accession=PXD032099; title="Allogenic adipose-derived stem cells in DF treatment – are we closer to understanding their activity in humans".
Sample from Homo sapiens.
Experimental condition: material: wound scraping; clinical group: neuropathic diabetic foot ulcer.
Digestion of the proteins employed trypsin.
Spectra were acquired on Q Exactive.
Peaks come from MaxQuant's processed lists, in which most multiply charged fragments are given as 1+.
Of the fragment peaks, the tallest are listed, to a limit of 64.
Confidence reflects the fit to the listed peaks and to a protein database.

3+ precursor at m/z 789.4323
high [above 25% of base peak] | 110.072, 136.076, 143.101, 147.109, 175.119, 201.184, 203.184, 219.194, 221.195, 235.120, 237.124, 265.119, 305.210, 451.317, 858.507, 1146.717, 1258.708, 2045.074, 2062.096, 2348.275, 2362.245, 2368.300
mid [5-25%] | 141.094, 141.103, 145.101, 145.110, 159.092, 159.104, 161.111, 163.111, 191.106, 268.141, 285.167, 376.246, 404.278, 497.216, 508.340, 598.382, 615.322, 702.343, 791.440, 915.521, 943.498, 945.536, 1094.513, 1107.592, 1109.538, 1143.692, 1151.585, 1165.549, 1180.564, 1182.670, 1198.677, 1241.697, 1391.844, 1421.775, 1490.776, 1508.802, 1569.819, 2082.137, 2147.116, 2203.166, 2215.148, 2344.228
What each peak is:
451.32: y1 +K(+304.21)
598.38: y2 +F
858.51: y4 +PY
945.54: y5 +S
2082.14: y12
285.17: b2 +QR
1143.69: b7
1258.71: b8 +D
1421.78: b9 +Y
1508.80: b10 +S
268.14: b2-NH3
1490.78: b10-H2O
136.08: immonium Y
305.21: cleaved tag
Peptide matches: {"QRPSEIK(+304.21)DYSPYFK(+304.21)": "very high"}
Mods: an iTRAQ 8-plex tag on K7 and an iTRAQ 8-plex tag on K14 | Formula: C95[13C]14H168N26[15N]2O30 | Share of listed intensity explained: 17% | Source protein: Keratin, type I cytoskeletal 16 (KRT16, P08779) | Protein's organism: Homo sapiens | Neutral mass: 2365.275 Da